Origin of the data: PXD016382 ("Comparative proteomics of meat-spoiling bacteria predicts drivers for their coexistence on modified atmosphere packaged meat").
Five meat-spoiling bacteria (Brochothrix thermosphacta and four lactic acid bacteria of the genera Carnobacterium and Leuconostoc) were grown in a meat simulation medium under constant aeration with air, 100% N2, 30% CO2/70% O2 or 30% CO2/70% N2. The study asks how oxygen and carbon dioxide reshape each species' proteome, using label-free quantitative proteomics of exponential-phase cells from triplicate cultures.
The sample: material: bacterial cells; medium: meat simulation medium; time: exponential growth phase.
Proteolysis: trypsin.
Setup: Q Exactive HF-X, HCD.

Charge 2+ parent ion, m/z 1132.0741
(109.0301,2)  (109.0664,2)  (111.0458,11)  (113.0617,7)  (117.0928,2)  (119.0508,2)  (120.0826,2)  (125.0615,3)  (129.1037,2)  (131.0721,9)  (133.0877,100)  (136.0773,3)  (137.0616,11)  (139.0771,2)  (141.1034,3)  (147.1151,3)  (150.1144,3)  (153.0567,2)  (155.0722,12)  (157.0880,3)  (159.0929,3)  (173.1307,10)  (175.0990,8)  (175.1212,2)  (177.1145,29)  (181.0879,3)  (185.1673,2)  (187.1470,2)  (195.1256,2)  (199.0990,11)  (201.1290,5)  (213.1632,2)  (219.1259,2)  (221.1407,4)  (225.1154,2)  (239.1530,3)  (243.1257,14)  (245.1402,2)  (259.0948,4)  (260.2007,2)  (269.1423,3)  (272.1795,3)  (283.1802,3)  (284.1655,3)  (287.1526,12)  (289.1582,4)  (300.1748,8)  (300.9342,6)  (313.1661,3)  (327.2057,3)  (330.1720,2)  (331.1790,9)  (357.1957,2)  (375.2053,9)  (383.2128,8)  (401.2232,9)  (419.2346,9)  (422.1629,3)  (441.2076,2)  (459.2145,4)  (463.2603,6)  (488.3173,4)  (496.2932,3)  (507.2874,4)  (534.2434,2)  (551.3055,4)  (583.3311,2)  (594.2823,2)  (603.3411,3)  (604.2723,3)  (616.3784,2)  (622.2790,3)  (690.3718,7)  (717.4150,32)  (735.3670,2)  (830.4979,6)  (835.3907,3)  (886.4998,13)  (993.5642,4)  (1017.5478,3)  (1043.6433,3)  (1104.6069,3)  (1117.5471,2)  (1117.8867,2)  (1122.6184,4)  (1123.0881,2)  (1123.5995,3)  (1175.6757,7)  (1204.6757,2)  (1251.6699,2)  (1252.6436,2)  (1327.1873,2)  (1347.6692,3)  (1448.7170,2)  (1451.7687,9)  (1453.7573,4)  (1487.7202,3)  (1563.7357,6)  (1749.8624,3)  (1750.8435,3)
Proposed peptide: LWTISVDTSQDMPVSN(+0.98)DILK
Confidence in the match: probable, 90%
PTMs: deamidation on N16
Calculated mass: 2262.1090 Da
Share of listed intensity explained: 16%
Cleavages seen: 13 of 19
Source protein: Isoleucine--tRNA ligase (ileS, A0ABP2B3B0)
Observed mass: 2262.134 Da
Peak assignments: 129.1037 -> y1-H2O, 147.1151 -> y1, 159.0929 -> immonium W, 260.2007 -> y2, 272.1795 -> a2, 300.1748 -> b2, 383.2128 -> b3-H2O, 401.2232 -> b3, 488.3173 -> y4, 496.2932 -> b4-H2O, 583.3311 -> b5-H2O, 603.3411 -> y5, 690.3718 -> y6, 886.4998 -> y8, 1017.5478 -> y9, 1123.0881 -> prec-H2O^2, 1123.5995 -> prec-H2O^2 M+1, 1347.6692 -> y12, 1448.7170 -> y13, 1563.7357 -> y14, 1749.8624 -> y16